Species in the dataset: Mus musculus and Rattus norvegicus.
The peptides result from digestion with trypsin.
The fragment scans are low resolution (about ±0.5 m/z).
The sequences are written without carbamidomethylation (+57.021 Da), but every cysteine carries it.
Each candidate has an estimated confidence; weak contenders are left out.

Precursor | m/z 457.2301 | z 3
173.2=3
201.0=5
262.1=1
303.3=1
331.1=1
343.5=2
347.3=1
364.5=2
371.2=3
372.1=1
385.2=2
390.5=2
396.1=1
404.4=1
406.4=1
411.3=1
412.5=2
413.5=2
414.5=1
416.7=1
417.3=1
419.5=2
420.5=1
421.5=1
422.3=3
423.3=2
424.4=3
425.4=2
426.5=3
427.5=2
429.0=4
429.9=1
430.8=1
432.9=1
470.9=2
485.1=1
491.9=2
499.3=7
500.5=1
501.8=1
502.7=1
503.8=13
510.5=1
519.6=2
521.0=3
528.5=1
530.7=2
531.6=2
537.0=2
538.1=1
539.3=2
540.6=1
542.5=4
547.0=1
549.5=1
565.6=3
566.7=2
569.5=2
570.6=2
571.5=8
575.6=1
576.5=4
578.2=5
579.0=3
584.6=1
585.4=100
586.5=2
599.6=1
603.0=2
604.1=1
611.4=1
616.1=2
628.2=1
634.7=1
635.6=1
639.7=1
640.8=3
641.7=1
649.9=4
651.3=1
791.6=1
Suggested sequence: AEYSKYEGGPLR
Assignment confidence: 99%
Formula: C61H92N16O20 | Mass error: +0.8 ppm | Share of listed intensity explained: 50% | Cleavages seen: 5 of 11 | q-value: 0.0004 | Neutral mass: 1368.668 Da | Order taken from the database: S4-E7, P10-R12
Matched peaks:
173.2: a2+
201.0: b2+
385.2: y3+
499.3: y5+
503.8: y9++
585.4: y10++
649.9: y11++